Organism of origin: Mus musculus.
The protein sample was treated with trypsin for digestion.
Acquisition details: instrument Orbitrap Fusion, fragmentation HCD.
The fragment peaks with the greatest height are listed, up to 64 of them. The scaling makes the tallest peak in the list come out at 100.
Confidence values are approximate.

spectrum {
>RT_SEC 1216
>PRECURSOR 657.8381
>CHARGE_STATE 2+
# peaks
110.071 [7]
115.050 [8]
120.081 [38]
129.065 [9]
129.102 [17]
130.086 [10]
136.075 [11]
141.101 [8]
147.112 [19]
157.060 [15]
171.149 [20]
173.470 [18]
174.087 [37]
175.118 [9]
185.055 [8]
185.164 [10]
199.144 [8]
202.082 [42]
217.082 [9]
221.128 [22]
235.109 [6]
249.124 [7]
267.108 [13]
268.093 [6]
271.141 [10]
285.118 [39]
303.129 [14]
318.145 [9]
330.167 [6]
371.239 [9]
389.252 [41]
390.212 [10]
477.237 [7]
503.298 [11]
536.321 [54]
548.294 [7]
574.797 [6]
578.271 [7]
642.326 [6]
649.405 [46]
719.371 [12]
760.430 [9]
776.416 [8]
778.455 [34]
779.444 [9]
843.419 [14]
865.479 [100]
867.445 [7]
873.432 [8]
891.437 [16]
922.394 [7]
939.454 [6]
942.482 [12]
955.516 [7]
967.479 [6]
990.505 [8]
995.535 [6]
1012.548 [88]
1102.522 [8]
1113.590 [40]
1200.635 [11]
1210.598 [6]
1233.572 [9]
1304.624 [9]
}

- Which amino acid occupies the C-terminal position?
  Lysine, i.e. K.

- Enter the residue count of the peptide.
  The peptide is 10 residues long.

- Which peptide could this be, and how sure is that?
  {"NSTFSELFK[GG]K": 0.99}

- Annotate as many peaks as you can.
  147.11 = y1; 389.25 = y2; 536.32 = y3; 649.41 = y4; 778.46 = y5; 865.48 = y6; 1012.55 = y7; 1113.59 = y8; 1200.64 = y9; 202.08 = b2; 303.13 = b3; 129.10 = y1-18; 130.09 = y1-17; 371.24 = y2-18; 760.43 = y5-18; 995.54 = y7-17; 548.29 = y8-18^2; 185.06 = b2-17; 285.12 = b3-18; 174.09 = a2; 217.08 = SE internal; 221.13 = TF-28 internal; 235.11 = FS internal; 249.12 = TF internal; 330.17 = SEL internal; 390.21 = FK[GG] internal; 477.24 = FSEL internal; 503.30 = LFK[GG] internal; 120.08 = F immonium

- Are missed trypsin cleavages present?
  No.